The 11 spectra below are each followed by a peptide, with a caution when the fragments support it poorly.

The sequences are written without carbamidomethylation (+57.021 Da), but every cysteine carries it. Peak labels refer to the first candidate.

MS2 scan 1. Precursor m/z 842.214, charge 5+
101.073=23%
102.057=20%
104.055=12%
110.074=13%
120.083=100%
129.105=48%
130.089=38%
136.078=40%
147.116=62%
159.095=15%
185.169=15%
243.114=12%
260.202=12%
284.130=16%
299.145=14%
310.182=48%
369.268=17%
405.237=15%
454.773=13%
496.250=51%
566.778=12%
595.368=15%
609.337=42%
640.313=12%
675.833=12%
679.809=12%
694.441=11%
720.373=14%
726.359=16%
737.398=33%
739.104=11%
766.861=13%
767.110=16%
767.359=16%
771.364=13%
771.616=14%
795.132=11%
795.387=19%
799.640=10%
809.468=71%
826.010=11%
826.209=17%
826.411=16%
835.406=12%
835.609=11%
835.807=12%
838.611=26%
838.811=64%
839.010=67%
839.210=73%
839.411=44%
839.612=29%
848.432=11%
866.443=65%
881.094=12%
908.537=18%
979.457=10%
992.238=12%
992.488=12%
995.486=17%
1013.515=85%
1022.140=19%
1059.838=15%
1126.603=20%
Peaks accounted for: [(147.116, "y(1)"), (310.182, "y(2)"), (995.486, "y(8)-H2O"), (838.611, "prec-NH3^5"), (120.083, "imm(F)"), (136.078, "imm(Y)"), (838.811, "prec-NH3^5 iso1"), (839.010, "prec-NH3^5 iso2"), (839.210, "prec-NH3^5 iso3")]
What it could be: {"CYAKVFDEFKPLVEEPQNLIKQNCELFEQLGEYK selected as M+1": 0.20, "CYAKVFDEFKPLVEEPQN[+0.9840]LIKQNCELFEQLGEYK": 0.10, "CYAKVFDEFKPLVEEPQNLIKQN[+0.9840]CELFEQLGEYK": 0.10, "CYAKVFDEFKPLVEEPQNLIKQ[+0.9840]NCELFEQLGEYK": 0.10}

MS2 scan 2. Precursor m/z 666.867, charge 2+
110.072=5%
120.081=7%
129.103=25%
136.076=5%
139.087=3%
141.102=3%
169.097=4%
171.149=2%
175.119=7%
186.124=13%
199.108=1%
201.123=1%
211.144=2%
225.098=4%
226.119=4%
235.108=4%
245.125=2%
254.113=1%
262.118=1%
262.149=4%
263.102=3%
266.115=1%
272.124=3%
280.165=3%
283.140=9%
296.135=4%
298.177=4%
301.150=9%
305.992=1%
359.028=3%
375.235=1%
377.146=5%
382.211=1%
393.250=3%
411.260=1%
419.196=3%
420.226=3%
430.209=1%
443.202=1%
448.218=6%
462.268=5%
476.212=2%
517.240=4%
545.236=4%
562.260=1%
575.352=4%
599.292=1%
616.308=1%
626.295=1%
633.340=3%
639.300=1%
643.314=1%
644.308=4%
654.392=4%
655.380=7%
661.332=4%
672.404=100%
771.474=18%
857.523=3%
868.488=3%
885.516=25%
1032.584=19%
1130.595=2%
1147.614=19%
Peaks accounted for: [(175.119, "y(1)"), (262.149, "y(2)"), (375.235, "y(3)"), (462.268, "y(4)"), (575.352, "y(5)"), (672.404, "y(6)"), (771.474, "y(7)"), (885.516, "y(8)"), (1032.584, "y(9)"), (1147.614, "y(10)"), (186.124, "b(2)"), (301.150, "b(3)"), (448.218, "b(4)"), (562.260, "b(5)"), (661.332, "b(6)"), (245.125, "y(2)-NH3"), (654.392, "y(6)-H2O"), (655.380, "y(6)-NH3"), (868.488, "y(8)-NH3"), (1130.595, "y(10)-NH3"), (169.097, "b(2)-NH3"), (283.140, "b(3)-H2O"), (430.209, "b(4)-H2O"), (545.236, "b(5)-NH3"), (643.314, "b(6)-H2O"), (644.308, "b(6)-NH3"), (420.226, "a(4)"), (633.340, "a(6)"), (201.123, "int LS"), (211.144, "int PL"), (235.108, "int DF-CO"), (262.118, "int FN"), (263.102, "int DF"), (280.165, "int PLS-H2O"), (298.177, "int PLS"), (377.146, "int DFN"), (411.260, "int PLSI"), (476.212, "int DFNV"), (120.081, "imm(F)")]
What it could be: {"GKDFNVPLSISR": 0.99}

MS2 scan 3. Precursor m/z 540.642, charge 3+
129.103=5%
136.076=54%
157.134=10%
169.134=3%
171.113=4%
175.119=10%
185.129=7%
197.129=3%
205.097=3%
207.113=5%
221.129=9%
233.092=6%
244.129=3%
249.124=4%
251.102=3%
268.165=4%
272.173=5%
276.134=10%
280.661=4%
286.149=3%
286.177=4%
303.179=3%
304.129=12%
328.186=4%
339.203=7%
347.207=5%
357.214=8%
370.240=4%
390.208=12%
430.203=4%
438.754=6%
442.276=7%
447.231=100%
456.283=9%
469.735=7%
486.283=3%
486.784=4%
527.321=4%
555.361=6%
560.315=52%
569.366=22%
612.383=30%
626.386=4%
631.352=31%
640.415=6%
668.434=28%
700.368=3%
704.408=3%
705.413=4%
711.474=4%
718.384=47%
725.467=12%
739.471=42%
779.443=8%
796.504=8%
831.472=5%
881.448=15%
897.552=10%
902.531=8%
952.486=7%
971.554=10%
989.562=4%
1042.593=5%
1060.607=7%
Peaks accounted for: [(175.119, "y(1)"), (303.179, "y(2)"), (390.208, "y(3)"), (447.231, "y(4)"), (560.315, "y(5)"), (280.661, "y(5)++"), (631.352, "y(6)"), (718.384, "y(7)"), (881.448, "y(8)"), (952.486, "y(9)"), (244.129, "b(2)"), (357.214, "b(3)"), (456.283, "b(4)"), (569.366, "b(5)"), (668.434, "b(6)"), (739.471, "b(7)"), (370.240, "b(7)++"), (902.531, "b(8)"), (989.562, "b(9)"), (1060.607, "b(10)"), (286.149, "y(2)-NH3"), (430.203, "y(4)-NH3"), (700.368, "y(7)-H2O"), (339.203, "b(3)-H2O"), (971.554, "b(9)-H2O"), (486.283, "b(9)-H2O++"), (1042.593, "b(10)-H2O"), (711.474, "a(7)"), (157.134, "int AL-CO"), (171.113, "int VA"), (185.129, "int AL"), (233.092, "int YS-H2O"), (251.102, "int YS"), (328.186, "int DIV"), (136.076, "imm(Y)"), (486.784, "b(9)-H2O++ iso1")]
What it could be: {"KDIVLVAYSALGSQR": 0.99}

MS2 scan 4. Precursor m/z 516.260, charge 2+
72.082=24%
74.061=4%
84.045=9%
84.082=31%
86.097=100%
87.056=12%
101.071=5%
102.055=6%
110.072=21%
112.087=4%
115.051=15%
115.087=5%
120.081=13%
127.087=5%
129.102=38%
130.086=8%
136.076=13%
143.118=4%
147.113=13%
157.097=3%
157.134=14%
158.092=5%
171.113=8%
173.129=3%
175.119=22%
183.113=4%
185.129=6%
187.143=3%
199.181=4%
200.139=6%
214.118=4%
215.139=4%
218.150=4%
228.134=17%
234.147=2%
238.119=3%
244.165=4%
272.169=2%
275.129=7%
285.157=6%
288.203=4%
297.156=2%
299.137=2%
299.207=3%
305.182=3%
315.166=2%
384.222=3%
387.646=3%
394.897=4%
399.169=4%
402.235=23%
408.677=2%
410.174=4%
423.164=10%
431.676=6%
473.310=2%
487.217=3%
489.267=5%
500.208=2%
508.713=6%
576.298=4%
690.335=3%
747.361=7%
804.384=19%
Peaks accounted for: [(147.113, "y(1)"), (218.150, "y(2)"), (305.182, "y(3)"), (402.235, "y(4)"), (489.267, "y(5)"), (576.298, "y(6)"), (690.335, "y(7)"), (747.361, "y(8)"), (804.384, "y(9)"), (115.051, "b(1)"), (228.134, "b(2)"), (285.157, "b(3)"), (129.102, "y(1)-H2O"), (130.086, "y(1)-NH3"), (384.222, "y(4)-H2O"), (87.056, "a(1)"), (200.139, "a(2)"), (143.118, "int LG-CO"), (171.113, "int LG"), (84.082, "imm(K-NH3)"), (86.097, "imm(L/I)")]
What it could be: {"[+43.0058]-ALGGNSSPSAK": 0.99}

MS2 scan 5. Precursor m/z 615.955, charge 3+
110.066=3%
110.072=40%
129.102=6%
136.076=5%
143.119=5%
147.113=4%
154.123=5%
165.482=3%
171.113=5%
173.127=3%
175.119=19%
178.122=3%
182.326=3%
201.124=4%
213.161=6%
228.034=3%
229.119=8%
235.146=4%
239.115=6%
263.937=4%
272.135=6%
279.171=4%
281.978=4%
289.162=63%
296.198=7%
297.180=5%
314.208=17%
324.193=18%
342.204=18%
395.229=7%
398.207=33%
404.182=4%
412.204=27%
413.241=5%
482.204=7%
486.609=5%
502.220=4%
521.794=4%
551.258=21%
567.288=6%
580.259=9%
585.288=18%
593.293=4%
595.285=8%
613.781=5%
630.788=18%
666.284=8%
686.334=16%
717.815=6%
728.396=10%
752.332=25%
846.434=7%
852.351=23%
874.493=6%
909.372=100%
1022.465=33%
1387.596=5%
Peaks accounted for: [(175.119, "y(1)"), (289.162, "y(2)"), (404.182, "y(3)"), (551.258, "y(4)"), (666.284, "y(5)"), (852.351, "y(7)"), (909.372, "y(8)"), (1022.465, "y(9)"), (580.259, "y(10)++"), (630.788, "y(11)++"), (752.332, "y(14)++"), (171.113, "b(1)"), (272.135, "y(2)-NH3"), (143.119, "a(1)"), (239.115, "int TH"), (110.072, "imm(H)")]
What it could be: {"[+42.0106]-KATAGDTHLGGEDFDNR": 0.90}

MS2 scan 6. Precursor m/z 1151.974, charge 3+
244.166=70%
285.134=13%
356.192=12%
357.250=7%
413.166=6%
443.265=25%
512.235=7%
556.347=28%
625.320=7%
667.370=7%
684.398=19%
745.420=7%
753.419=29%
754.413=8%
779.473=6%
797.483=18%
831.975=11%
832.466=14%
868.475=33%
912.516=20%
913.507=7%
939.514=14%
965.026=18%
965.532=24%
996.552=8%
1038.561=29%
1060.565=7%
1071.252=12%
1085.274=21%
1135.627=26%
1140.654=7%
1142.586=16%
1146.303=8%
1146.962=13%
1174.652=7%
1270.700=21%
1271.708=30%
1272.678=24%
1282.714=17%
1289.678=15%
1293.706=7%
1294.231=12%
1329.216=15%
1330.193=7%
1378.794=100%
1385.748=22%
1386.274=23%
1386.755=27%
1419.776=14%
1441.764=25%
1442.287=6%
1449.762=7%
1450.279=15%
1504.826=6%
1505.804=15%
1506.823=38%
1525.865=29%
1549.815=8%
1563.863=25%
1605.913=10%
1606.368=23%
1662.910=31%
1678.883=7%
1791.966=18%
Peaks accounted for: [(244.166, "y(2)"), (357.250, "y(3)"), (868.475, "y(8)"), (1378.794, "y(13)"), (1525.865, "y(14)"), (1662.910, "y(15)"), (831.975, "y(15)++"), (1140.654, "y(20)++"), (1271.708, "y(22)++"), (1329.216, "y(23)++"), (1385.748, "y(24)++"), (1449.762, "y(25)++"), (1085.274, "y(28)+++"), (443.265, "b(4)"), (556.347, "b(5)"), (684.398, "b(6)"), (797.483, "b(7)"), (912.516, "b(8)"), (1174.652, "b(10)"), (1289.678, "b(11)"), (1678.883, "b(14)"), (1791.966, "b(15)"), (965.026, "b(16)++"), (1038.561, "b(17)++"), (1293.706, "b(22)++"), (753.419, "y(7)-H2O"), (754.413, "y(7)-NH3"), (667.370, "b(6)-NH3"), (779.473, "b(7)-H2O"), (1146.303, "prec-NH3+++"), (285.134, "int HF"), (356.192, "int NLQ"), (413.166, "int PGEE"), (512.235, "int PGEEV"), (625.320, "int PGEEVI"), (965.532, "b(16)++ iso1")]
What it could be: {"SLKNLQLDYVDLYLIHFPVSVKPGEEVIPK": 0.90}

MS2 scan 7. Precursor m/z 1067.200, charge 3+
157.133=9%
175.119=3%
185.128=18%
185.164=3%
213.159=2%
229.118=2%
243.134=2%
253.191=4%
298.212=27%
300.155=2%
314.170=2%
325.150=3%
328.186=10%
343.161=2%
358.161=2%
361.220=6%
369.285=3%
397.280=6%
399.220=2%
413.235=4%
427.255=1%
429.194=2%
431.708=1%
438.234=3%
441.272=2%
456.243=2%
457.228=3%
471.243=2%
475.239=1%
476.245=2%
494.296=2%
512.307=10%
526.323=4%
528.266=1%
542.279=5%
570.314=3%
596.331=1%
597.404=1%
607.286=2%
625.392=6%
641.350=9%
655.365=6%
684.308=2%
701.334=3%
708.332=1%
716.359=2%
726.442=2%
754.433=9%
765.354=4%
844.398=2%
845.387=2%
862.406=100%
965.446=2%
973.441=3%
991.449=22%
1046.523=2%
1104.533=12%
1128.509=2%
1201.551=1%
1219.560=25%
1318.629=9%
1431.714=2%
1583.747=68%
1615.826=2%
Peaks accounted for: [(175.119, "y(1)"), (361.220, "y(3)"), (476.245, "y(4)"), (607.286, "y(5)"), (708.332, "y(6)"), (765.354, "y(7)"), (862.406, "y(8)"), (431.708, "y(8)++"), (991.449, "y(9)"), (1104.533, "y(10)"), (1219.560, "y(11)"), (1318.629, "y(12)"), (1431.714, "y(13)"), (716.359, "y(13)++"), (844.398, "y(8)-H2O"), (845.387, "y(8)-NH3"), (973.441, "y(9)-H2O"), (1201.551, "y(11)-H2O"), (185.164, "int VL-CO"), (213.159, "int VL"), (229.118, "int DL"), (243.134, "int LE"), (328.186, "int LVD"), (358.161, "int DLE"), (427.255, "int VLVD"), (441.272, "int LVDL"), (457.228, "int VDLE")]
What it could be: {"VYYNEATGGKYVPRAVLVDLEPGTMDSVR": 0.90}

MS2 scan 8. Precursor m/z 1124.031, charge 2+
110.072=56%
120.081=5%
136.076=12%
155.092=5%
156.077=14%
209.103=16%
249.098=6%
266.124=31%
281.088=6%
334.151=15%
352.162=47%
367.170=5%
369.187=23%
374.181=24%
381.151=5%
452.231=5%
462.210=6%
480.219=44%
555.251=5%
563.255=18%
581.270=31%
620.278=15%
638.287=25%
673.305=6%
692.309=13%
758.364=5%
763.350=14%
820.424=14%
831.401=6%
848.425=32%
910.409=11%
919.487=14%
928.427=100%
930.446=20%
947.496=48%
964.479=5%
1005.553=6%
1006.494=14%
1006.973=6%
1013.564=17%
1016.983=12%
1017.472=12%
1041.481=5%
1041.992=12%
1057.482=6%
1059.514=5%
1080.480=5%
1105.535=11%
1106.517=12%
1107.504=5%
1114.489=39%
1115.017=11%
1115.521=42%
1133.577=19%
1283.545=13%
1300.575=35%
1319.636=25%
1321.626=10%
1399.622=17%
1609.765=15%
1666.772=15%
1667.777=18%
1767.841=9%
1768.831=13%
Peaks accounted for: [(374.181, "y(3)"), (673.305, "y(6)"), (928.427, "y(9)"), (1114.489, "y(11)"), (1300.575, "y(12)"), (1399.622, "y(13)"), (1609.765, "y(15)"), (1767.841, "y(17)"), (1016.983, "y(19)++"), (352.162, "b(3)"), (480.219, "b(4)"), (581.270, "b(5)"), (638.287, "b(6)"), (848.425, "b(8)"), (947.496, "b(9)"), (1133.577, "b(10)"), (1319.636, "b(12)"), (1041.481, "b(20)++"), (910.409, "y(9)-H2O"), (1283.545, "y(12)-NH3"), (334.151, "b(3)-H2O"), (462.210, "b(4)-H2O"), (563.255, "b(5)-H2O"), (620.278, "b(6)-H2O"), (831.401, "b(8)-NH3"), (820.424, "a(8)"), (1115.017, "prec-H2O++"), (1115.521, "prec-NH3++"), (209.103, "int HA"), (266.124, "int HQ"), (367.170, "int HQT"), (381.151, "int DHQ"), (555.251, "int PGTNGQ"), (110.072, "imm(H)"), (120.081, "imm(F)"), (1768.831, "y(17) iso1")]
What it could be: {"VDHQTGPIVWGEPGTNGQHAF": 0.99}

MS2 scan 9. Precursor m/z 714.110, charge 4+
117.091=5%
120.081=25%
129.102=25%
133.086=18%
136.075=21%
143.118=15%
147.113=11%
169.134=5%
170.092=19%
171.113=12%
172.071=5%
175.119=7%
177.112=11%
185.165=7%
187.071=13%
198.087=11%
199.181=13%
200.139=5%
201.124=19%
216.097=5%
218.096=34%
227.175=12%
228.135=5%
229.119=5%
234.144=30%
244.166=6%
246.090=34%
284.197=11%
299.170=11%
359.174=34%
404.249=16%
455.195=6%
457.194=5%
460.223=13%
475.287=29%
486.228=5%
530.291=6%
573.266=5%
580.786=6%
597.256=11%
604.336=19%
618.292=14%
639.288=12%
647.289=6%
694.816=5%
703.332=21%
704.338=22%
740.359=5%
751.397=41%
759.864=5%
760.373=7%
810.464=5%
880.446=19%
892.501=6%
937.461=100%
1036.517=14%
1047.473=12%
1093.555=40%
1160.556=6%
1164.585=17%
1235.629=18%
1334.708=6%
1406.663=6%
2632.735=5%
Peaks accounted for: [(147.113, "y(1)"), (234.144, "y(2)"), (404.249, "y(4)"), (475.287, "y(5)"), (604.336, "y(6)"), (751.397, "y(7)"), (880.446, "y(8)"), (937.461, "y(9)"), (1036.517, "y(10)"), (1093.555, "y(11)"), (1164.585, "y(12)"), (1235.629, "y(13)"), (1334.708, "y(14)"), (129.102, "y(1)-H2O"), (460.223, "y(9)-H2O++"), (143.118, "int AV-CO"), (171.113, "int AV"), (187.071, "int AD"), (198.087, "int SQ-H2O"), (199.181, "int LI-CO"), (201.124, "int IS"), (216.097, "int SQ"), (227.175, "int LI"), (228.135, "int AGV"), (284.197, "int AVL"), (299.170, "int VAAG"), (120.081, "imm(F)")]
What it could be: {"[+42.0106]-M[+15.9949]ITGTSQADCAVLIVAAGVGEFEAGISK": 0.90}

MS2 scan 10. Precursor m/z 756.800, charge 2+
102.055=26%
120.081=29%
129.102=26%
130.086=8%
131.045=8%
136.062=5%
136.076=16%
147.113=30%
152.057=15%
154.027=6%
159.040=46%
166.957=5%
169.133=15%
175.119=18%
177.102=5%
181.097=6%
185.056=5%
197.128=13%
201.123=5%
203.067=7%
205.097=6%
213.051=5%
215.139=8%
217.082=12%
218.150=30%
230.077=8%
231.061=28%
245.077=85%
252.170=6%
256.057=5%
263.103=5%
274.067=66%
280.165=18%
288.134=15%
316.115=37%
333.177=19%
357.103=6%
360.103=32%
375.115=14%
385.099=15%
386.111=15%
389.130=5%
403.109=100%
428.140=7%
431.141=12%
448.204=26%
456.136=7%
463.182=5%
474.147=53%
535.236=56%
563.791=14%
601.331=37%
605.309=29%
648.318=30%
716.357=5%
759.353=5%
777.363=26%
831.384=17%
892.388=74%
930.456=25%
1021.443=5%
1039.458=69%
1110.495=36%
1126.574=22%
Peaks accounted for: [(147.113, "y(1)"), (218.150, "y(2)"), (333.177, "y(3)"), (448.204, "y(4)"), (535.236, "y(5)"), (648.318, "y(6)"), (777.363, "y(7)"), (892.388, "y(8)"), (1039.458, "y(9)"), (1110.495, "y(10)"), (159.040, "b(1)"), (274.067, "b(2)"), (403.109, "b(3)"), (474.147, "b(4)"), (129.102, "y(1)-H2O"), (130.086, "y(1)-NH3"), (201.123, "y(2)-NH3"), (759.353, "y(7)-H2O"), (1021.443, "y(9)-H2O"), (256.057, "b(2)-H2O"), (385.099, "b(3)-H2O"), (456.136, "b(4)-H2O"), (131.045, "a(1)"), (375.115, "a(3)"), (185.056, "int SD-H2O"), (203.067, "int SD"), (217.082, "int DE-CO"), (231.061, "int DD"), (245.077, "int DE"), (263.103, "int FD"), (316.115, "int DEA"), (389.130, "int SDDA"), (463.182, "int DEAF"), (102.055, "imm(E)"), (120.081, "imm(F)")]
What it could be: {"[+43.0058]-DDEAFDEISDDAK": 0.99}

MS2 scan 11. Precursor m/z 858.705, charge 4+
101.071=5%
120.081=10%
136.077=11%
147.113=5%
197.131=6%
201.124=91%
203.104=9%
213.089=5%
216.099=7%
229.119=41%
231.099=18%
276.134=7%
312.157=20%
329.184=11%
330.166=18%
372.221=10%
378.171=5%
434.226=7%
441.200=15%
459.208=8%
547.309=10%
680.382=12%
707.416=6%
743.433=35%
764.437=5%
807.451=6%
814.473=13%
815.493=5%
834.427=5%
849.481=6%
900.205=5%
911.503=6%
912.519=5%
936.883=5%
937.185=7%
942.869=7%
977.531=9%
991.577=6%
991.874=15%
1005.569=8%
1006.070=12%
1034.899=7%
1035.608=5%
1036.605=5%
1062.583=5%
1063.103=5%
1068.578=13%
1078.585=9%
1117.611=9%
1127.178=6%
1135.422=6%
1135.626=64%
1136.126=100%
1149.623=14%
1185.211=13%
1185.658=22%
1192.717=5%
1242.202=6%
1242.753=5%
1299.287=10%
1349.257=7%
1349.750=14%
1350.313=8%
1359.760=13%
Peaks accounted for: [(147.113, "y(1)"), (434.226, "y(4)"), (547.309, "y(5)"), (743.433, "y(7)"), (372.221, "y(7)++"), (814.473, "y(8)"), (977.531, "y(9)"), (1078.585, "y(10)"), (1149.623, "y(11)"), (1359.760, "y(13)"), (680.382, "y(13)++"), (1005.569, "y(18)++"), (1135.626, "y(20)++"), (1349.257, "y(24)++"), (229.119, "b(2)"), (330.166, "b(3)"), (459.208, "b(4)"), (329.184, "y(3)-H2O"), (312.157, "b(3)-H2O"), (441.200, "b(4)-H2O"), (201.124, "a(2)"), (197.131, "int VP"), (203.104, "int TE-CO"), (213.089, "int TE-H2O"), (216.099, "int TN"), (231.099, "int TE"), (276.134, "int FQ"), (378.171, "int TEF"), (101.071, "imm(Q)"), (120.081, "imm(F)"), (136.077, "imm(Y)"), (1006.070, "y(18)++ iso1"), (1136.126, "y(20)++ iso1"), (1349.750, "y(24)++ iso1")]
What it could be: {"DLTEFQTNLVPYPRIHFPLATYAPVISAEK selected as M+1": 0.75, "DLTEFQTN[+0.9840]LVPYPRIHFPLATYAPVISAEK": 0.10}

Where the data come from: Biological source: Homo sapiens. Ions fragmented via HCD.